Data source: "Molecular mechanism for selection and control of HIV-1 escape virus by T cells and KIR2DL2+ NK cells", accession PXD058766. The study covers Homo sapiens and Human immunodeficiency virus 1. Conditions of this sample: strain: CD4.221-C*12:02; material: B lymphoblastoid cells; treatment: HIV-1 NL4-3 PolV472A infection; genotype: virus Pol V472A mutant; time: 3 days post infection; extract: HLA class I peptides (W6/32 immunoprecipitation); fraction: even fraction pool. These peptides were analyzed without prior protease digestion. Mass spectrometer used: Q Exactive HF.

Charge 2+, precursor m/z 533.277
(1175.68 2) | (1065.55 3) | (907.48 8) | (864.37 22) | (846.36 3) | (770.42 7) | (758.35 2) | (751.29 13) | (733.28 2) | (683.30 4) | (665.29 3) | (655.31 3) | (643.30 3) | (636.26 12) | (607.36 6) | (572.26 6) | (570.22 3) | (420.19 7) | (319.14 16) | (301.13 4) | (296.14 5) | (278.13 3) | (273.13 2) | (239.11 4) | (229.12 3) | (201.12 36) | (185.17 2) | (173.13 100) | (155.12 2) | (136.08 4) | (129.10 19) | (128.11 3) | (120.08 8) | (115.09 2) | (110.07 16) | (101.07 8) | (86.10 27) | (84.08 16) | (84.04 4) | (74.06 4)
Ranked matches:
1. SAHYALTRF - 90%
Modified residues: none | Theoretical neutral mass: 1064.5403 Da | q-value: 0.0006 | Source protein: Cytoplasmic FMR1-interacting protein 1 (CYFIP1, Q7L576) | Protein positions: 674-682 | Neutral mass: 1064.539 Da | Residues the ladder does not order: S1-A2, A5-F9
Assigned peaks: y5 607.36; y6 770.42; y7 907.48; b3 296.14; b3-H2O 278.13; parent 1065.55; imm. T 74.06; imm. L/I 86.10; imm. H 110.07; imm. F 120.08; imm. Y 136.08